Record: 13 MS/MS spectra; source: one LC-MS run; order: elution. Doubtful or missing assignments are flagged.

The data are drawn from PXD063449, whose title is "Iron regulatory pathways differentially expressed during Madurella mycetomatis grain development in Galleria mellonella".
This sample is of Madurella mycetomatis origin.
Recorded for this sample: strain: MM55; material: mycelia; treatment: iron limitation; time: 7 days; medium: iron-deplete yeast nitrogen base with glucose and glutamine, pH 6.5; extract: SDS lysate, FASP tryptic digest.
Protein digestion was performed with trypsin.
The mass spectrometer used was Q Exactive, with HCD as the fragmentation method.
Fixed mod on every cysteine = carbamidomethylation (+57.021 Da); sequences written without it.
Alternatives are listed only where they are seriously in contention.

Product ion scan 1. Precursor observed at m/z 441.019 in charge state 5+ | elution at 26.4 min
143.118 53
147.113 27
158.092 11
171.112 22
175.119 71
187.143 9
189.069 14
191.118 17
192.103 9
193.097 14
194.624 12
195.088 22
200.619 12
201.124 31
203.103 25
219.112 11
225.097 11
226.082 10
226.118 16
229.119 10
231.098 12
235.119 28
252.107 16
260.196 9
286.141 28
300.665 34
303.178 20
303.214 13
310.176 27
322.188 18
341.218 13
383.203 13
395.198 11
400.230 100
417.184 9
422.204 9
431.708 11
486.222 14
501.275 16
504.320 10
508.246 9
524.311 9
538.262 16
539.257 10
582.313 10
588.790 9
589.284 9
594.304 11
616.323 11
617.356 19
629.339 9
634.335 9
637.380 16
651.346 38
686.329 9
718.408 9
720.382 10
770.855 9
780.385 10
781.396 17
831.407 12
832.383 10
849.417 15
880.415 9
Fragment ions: 175.12 (y1); 303.18 (y2); 400.23 (y3); 200.62 (y3(2+)); 501.28 (y4); 629.34 (y5); 849.42 (y7); 189.07 (b2); 417.18 (b4); 508.25 (b10(2+)); 158.09 (y1-NH3); 383.20 (y3-NH3); 192.10 (y3-NH3(2+)); 831.41 (y7-H2O); 832.38 (y7-NH3); 252.11 (HGG internal); 286.14 (GLD internal); 486.22 (PHGGH internal)
Peptide: MGLDLPHGGHLSHGYQTPQR
Reliability: very likely
Also possible: none close
Modified residues: none
Order taken from the database: M1-G2, L3-D4, L5-H10, L11-H13, G14-Y15

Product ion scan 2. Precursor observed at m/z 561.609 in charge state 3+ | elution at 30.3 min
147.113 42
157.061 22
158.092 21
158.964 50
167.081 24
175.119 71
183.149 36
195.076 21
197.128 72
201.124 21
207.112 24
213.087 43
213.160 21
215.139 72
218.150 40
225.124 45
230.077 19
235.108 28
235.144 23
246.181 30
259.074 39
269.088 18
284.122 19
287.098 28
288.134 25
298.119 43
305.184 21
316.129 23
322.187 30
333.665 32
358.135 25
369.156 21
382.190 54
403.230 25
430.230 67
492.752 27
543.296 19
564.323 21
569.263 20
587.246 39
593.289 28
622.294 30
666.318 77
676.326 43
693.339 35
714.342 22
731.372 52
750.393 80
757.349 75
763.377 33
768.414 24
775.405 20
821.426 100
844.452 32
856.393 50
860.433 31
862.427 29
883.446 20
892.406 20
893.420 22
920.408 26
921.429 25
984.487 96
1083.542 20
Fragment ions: 147.11 (y1); 564.32 (y4); 750.39 (y6); 821.43 (y7); 984.49 (y8); 492.75 (y8(2+)); 1083.54 (y9); 225.12 (b2-H2O); 215.14 (a2); 287.10 (GDN internal); 358.14 (GDNA internal)
Peptide: ELGDNAVYAGENFRK
Reliability: very likely
Also possible: none close
Modified residues: none
Order taken from the database: E1-A6, G10-E11, N12-R14

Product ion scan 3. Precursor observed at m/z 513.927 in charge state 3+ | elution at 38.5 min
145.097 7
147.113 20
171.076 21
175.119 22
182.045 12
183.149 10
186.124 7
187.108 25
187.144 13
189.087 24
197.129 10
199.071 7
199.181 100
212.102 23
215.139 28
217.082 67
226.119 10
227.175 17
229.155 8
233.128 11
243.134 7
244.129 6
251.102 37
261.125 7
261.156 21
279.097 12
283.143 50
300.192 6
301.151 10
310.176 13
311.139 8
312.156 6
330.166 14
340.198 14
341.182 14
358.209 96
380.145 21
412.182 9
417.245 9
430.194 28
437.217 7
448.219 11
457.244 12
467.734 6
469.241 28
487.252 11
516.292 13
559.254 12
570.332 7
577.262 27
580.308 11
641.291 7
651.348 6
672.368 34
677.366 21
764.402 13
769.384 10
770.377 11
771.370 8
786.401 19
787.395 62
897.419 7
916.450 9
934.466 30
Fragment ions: 147.11 (y1); 261.16 (y2); 358.21 (y3); 487.25 (y4); 244.13 (y4(2+)); 672.37 (y6); 787.40 (y7); 934.47 (y8); 467.73 (y8(2+)); 227.18 (b2); 340.20 (y3-H2O); 341.18 (y3-NH3); 469.24 (y4-H2O); 769.38 (y7-H2O); 916.45 (y8-H2O); 199.18 (a2); 301.15 (N(+0.98)GK internal); 312.16 (ITD-H2O internal); 330.17 (ITD internal); 380.15 (TDY internal); 430.19 (N(+0.98)GKE internal); 448.22 (FN(+0.98)GK internal)
Peptide: LITDYFN(+0.98)GKEPNK
Reliability: near certain
Also possible: none close
Modified residues: deamidation on N7
Order taken from the database: T3-Y5, G8-K9

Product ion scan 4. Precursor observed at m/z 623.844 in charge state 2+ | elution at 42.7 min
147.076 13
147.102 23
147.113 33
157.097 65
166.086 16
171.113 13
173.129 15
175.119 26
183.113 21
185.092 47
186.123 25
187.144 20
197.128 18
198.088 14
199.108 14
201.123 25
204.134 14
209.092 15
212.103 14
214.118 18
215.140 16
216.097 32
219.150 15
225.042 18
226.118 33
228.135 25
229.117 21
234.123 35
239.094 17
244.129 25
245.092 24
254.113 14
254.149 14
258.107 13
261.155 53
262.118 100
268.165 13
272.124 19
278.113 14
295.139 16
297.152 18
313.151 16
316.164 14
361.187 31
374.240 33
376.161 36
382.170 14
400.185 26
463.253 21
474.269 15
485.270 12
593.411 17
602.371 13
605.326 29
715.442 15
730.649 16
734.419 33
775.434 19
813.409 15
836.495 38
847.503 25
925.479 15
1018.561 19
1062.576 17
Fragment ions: 147.11 (y1); 261.16 (y2); 374.24 (y3); 734.42 (y7); 847.50 (y8); 185.09 (b2); 272.12 (b3); 400.19 (b4); 254.11 (b3-H2O); 382.17 (b4-H2O); 157.10 (a2); 244.13 (a3); 228.14 (IGG internal); 262.12 (GGF internal); 295.14 (PSQ-H2O internal); 313.15 (PSQ internal); 361.19 (GGFV internal); 474.27 (FVLN internal)
Peptide: SPSQIGGFVLNK
Reliability: near certain
Also possible: none close
Modified residues: none
Order taken from the database: S1-P2, G6-V9

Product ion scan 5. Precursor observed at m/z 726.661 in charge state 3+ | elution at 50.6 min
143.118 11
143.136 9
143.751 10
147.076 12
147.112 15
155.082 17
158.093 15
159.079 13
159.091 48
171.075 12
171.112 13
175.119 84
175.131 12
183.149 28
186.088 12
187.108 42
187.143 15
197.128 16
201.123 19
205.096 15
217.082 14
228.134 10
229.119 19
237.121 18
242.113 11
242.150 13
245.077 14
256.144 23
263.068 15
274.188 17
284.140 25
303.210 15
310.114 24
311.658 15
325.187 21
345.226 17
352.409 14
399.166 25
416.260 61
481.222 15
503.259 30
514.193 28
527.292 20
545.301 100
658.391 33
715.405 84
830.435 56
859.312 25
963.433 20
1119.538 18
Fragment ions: 175.12 (y1); 274.19 (y2); 345.23 (y3); 416.26 (y4); 545.30 (y5); 658.39 (y6); 715.41 (y7); 830.44 (y8); 158.09 (y1-NH3); 527.29 (y5-H2O); 325.19 (b3-H2O); 187.11 (a2); 143.12 (GL-CO internal); 171.11 (GL internal); 217.08 (TD internal); 242.15 (AAV internal); 245.08 (DE internal); 256.14 (PW-CO internal); 263.07 (DM(+15.99) internal); 284.14 (PW internal); 399.17 (PWD internal); 514.19 (PWDD internal); 159.09 (W immonium)
Peptide: DVKPWDDETDM(+15.99)DGLEAAVR
Reliability: very likely
Also possible: none close
Modified residues: oxidation on M11
Order taken from the database: D1-M11

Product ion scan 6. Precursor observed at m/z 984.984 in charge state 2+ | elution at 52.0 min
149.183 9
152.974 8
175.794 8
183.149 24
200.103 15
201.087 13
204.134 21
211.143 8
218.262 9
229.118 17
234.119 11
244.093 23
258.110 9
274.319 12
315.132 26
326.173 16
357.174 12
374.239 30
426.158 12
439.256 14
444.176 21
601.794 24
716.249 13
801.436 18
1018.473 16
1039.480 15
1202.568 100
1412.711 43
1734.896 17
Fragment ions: 204.13 (y2); 374.24 (y4); 801.44 (y8); 1018.47 (y10); 1202.57 (y12); 601.79 (y12(2+)); 1412.71 (y14); 229.12 (b2); 357.17 (b4); 183.15 (PL-CO internal); 200.10 (AGA internal); 201.09 (AE internal); 211.14 (PL internal); 244.09 (DAG internal); 258.11 (GAE internal); 315.13 (DAGA internal)
Peptide: LDAGAEPLPSGCGPCIGLGK
Reliability: very likely
Also possible: none close
Modified residues: only the fixed ones
Order taken from the database: L1-D2, A3-G4, A5-E6, P7-L8, P9-S10, G11-C12, G13-I16, G17-L18, G19-K20

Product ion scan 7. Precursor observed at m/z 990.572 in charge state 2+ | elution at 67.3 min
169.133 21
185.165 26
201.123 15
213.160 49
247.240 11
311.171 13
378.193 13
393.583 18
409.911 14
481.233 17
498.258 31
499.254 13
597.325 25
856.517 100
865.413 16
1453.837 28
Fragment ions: 856.52 (y8); 1453.84 (y14); 213.16 (b2); 185.17 (a2); 201.12 (IS internal); 311.17 (NPV internal); 498.26 (PISAE internal); 499.25 (PVNST internal); 597.33 (PISAEV internal)
Peptide: LVISNPVNSTVPISAEVLK
Reliability: toss-up
Also possible: none close

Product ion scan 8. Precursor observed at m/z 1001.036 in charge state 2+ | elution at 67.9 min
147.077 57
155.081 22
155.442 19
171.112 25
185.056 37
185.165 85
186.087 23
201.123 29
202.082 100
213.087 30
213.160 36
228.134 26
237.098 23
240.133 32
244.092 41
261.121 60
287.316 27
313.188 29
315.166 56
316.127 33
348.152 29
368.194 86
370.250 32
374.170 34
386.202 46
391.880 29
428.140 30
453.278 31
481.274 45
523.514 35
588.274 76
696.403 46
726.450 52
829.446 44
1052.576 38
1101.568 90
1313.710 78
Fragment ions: 147.08 (y1); 261.12 (y2); 348.15 (y3); 213.16 (b2); 726.45 (b8); 1313.71 (b13); 244.09 (y2-NH3); 185.17 (a2); 186.09 (GGA internal); 315.17 (INS internal); 316.13 (NSN internal); 374.17 (PEF internal)
Peptide: LVGGASLKPEFVDIINSNQ
Reliability: very likely
Also possible: none close
Modified residues: none
Order taken from the database: L1-V2, G3-K8, P9-D13, I14-N16

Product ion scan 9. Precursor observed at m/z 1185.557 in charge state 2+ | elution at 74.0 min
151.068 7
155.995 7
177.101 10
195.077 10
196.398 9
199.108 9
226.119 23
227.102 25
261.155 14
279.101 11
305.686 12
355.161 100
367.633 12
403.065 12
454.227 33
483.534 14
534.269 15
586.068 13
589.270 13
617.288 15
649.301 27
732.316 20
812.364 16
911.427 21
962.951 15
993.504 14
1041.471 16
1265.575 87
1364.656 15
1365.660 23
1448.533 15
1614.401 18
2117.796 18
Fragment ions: 261.16 (y2); 534.27 (y4); 649.30 (y5); 812.36 (y6); 911.43 (y7); 1265.58 (y10); 1364.66 (y11); 177.10 (a2); 355.16 (PEQ internal); 454.23 (VPQE internal); 617.29 (PQEVY internal); 732.32 (PQEVYD internal); 1365.66 (y11 M+1)
Peptide: GFNPEQSFVVPQEVYDLCNK
Reliability: very likely
Also possible: none close
Modified residues: only the fixed ones
Order taken from the database: G1-V9, P11-E13, L17-C18, N19-K20

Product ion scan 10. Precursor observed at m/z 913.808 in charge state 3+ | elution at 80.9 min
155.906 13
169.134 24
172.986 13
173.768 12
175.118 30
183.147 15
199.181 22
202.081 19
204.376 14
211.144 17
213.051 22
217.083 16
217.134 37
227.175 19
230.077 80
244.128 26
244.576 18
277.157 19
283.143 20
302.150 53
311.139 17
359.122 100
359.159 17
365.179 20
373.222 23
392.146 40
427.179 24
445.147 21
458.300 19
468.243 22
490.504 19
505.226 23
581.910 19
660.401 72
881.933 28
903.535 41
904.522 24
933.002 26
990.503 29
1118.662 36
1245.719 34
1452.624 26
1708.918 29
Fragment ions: 175.12 (y1); 660.40 (y6); 903.54 (y8); 1245.72 (y11); 230.08 (b2); 359.12 (b3); 213.05 (b2-NH3); 202.08 (a2); 302.15 (PFG internal)
Peptide: NDELGTPFGVTVDFQTIKDGTITLR isolated at M+2
Reliability: very likely
Also possible: none close
Modified residues: none
Order taken from the database: N1-D2, L4-F14, Q15-I17, K18-D19, G20-L24

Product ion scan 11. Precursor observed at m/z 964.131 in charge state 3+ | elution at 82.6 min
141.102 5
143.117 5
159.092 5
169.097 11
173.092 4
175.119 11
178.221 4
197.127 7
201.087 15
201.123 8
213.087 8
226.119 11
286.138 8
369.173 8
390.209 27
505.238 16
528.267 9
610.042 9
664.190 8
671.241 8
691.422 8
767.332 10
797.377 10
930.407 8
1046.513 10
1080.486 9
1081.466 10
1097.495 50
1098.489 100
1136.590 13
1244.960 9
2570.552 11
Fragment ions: 175.12 (y1); 390.21 (y3); 505.24 (y4); 767.33 (y6); 930.41 (y7); 1098.49 (y9); 1080.49 (y9-H2O); 1081.47 (y9-NH3); 213.09 (b2-H2O); 141.10 (PA-CO internal); 169.10 (PA internal); 173.09 (TA internal); 197.13 (VP internal); 201.09 (AE internal); 201.12 (TV internal)
Peptide: ETAESYLGGTVSNAVITVPAYFN(+0.98)DSQR
Reliability: toss-up
Also possible: none close

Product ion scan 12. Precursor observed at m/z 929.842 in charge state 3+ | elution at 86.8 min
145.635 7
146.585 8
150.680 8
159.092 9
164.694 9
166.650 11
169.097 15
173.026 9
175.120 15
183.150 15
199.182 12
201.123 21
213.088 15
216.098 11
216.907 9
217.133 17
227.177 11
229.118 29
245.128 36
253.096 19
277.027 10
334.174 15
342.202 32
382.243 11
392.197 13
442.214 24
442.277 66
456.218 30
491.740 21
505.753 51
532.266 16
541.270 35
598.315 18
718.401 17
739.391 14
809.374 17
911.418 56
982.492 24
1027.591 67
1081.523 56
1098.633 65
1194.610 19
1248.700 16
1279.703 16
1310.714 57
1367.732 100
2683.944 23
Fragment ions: 175.12 (y1); 442.28 (y4); 718.40 (y6); 1027.59 (y9); 1098.63 (y10); 1310.71 (y12); 1367.73 (y13); 392.20 (b9(2+)); 911.42 (b11); 456.22 (b11(2+)); 505.75 (b12(2+)); 1081.52 (b13); 541.27 (b13(2+)); 1194.61 (b14); 532.27 (b13-H2O(2+)); 216.10 (a3); 169.10 (AP internal); 199.18 (LL-CO internal); 213.09 (PD internal); 227.18 (LL internal)
Peptide: GN(+0.98)ARPTGGAGAVALLIGPDAPIVFEPGLR
Reliability: likely
Also possible: none close

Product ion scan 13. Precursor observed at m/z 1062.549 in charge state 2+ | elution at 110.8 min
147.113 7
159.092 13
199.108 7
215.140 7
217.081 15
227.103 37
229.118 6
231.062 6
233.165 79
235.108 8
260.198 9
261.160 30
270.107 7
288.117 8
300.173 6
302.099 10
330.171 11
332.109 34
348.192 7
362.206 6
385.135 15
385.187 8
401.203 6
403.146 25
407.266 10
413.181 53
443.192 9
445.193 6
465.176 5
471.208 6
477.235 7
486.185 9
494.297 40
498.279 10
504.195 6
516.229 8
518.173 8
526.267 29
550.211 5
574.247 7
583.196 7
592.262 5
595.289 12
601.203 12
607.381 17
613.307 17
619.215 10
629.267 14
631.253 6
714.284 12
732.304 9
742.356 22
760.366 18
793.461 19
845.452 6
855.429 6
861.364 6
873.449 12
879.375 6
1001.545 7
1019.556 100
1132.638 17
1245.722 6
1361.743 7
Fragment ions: 147.11 (y1); 260.20 (y2); 407.27 (y3); 494.30 (y4); 607.38 (y5); 793.46 (y6); 1019.56 (y8); 1132.64 (y9); 1245.72 (y10); 261.16 (b2); 362.21 (b3); 477.24 (b4); 592.26 (b5); 879.38 (b8); 1001.55 (y8-H2O); 574.25 (b5-H2O); 861.36 (b8-H2O); 233.17 (a2); 199.11 (PE-CO internal); 215.14 (IT internal); 217.08 (TD internal); 227.10 (PE internal); 229.12 (DL internal); 231.06 (DD internal); 235.11 (SF internal); 270.11 (DAT-H2O internal); 288.12 (DAT internal); 300.17 (WL internal); 302.10 (DDA internal); 332.11 (TDD internal); 348.19 (LSF internal); 401.20 (ATDL internal); 403.15 (TDDA internal); 413.18 (PEW internal); 445.19 (ITDD internal); 526.27 (IPEW internal); 760.37 (PEWLSF internal); 159.09 (W immonium)
Peptide: FITDDATDLIPEWLSFIK
Reliability: near certain
Also possible: none close
Modified residues: none
Order taken from the database: F1-I2, A6-D8, P11-E12